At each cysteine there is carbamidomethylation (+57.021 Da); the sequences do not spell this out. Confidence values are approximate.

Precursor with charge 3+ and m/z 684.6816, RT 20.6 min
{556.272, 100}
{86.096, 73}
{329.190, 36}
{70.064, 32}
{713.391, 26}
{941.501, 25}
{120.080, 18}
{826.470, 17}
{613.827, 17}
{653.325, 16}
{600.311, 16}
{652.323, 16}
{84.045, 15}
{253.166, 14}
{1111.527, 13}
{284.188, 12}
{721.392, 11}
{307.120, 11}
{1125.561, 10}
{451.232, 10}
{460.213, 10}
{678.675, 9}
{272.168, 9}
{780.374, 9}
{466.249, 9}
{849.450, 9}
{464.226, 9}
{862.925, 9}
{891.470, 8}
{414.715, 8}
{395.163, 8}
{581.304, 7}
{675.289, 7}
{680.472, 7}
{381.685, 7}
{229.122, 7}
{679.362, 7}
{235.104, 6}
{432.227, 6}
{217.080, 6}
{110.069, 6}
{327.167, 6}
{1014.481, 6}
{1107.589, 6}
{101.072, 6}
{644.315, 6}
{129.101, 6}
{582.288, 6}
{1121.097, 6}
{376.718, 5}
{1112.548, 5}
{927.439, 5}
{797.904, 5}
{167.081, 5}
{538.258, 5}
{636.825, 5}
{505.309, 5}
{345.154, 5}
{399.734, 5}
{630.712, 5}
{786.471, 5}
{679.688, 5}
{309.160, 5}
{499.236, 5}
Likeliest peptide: LRNSELIDPSFQWHGPR, probability 0.99
Modifications: none
Chemical formula: C92H138N28O26
Monoisotopic mass: 2051.0337 Da
Matched intensity: 67%
Source protein: Zona pellucida binding protein (ZPBP, A0A3Q2GWC0)
Taxon: Equus caballus
Peak labels: [(272.168, "y2"), (329.190, "y3"), (466.249, "y4"), (652.323, "y5"), (780.374, "y6"), (927.439, "y7"), (464.226, "y7^2+"), (1014.481, "y8"), (1111.527, "y9"), (556.272, "y9^2+"), (600.311, "b5"), (713.391, "b6"), (826.470, "b7"), (941.501, "b8"), (1125.561, "b10"), (636.825, "b11^2+"), (499.236, "y8-NH3^2+"), (253.166, "b2-NH3"), (582.288, "b5-H2O"), (1107.589, "b10-H2O"), (678.675, "precursor-H2O^3+"), (217.080, "int(SE)"), (235.104, "int(SF)"), (460.213, "int(PSFQ)"), (70.064, "imm P"), (84.045, "imm E-H2O"), (86.096, "imm L/I"), (110.069, "imm H"), (120.080, "imm F")]

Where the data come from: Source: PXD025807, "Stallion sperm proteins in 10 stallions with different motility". Material from Equus caballus was analysed. Recorded for this sample: material: spermatozoa; method: reversed-phase UHPLC, positive ESI, Q-TOF, auto MS/MS, label-free. enzyme=trypsin. The method of fragmentation was CID.